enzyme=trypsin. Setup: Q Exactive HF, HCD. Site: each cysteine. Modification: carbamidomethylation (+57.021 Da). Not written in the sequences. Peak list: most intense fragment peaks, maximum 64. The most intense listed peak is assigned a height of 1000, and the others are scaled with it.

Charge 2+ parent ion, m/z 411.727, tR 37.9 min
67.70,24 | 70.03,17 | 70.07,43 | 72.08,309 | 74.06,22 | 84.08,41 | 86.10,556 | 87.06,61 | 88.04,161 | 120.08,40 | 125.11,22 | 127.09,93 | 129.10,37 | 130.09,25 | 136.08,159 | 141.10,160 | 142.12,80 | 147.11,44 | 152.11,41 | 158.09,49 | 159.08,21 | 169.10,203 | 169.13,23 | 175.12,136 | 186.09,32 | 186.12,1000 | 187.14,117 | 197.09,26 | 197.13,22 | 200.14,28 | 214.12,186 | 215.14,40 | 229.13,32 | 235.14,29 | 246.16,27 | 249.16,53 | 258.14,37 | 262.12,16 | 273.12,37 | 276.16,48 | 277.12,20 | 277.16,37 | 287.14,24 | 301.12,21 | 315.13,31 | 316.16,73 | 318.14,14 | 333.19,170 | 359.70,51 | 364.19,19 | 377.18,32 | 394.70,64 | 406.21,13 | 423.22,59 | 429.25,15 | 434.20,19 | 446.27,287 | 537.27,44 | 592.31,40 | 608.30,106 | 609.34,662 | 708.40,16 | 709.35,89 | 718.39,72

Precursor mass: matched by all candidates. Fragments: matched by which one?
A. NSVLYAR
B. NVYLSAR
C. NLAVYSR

It is B, NVYLSAR. Count the b and y ions that match: 3 for A, 8 for B and 2 for C.

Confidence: 0.99
Annotation: {"175.12": "y1", "246.16": "y2", "333.19": "y3", "446.27": "y4", "609.34": "y5", "708.40": "y6", "214.12": "b2", "377.18": "b3", "158.09": "y1-NH3", "229.13": "y2-NH3", "316.16": "y3-NH3", "429.25": "y4-NH3", "592.31": "y5-NH3", "197.09": "b2-NH3", "87.06": "a1", "186.12": "a2", "159.08": "int. SA", "249.16": "int. YL-CO", "277.16": "int. YL", "364.19": "int. YLS", "72.08": "Imm-V", "86.10": "Imm-L/I", "136.08": "Imm-Y"}
Looks chimeric with: LTANFEK, 2+, precursor 411.72. Ions: y1 147.11, b2 215.14, y2 276.16, y3 423.22, y4 537.27, y5 608.30, y6 709.35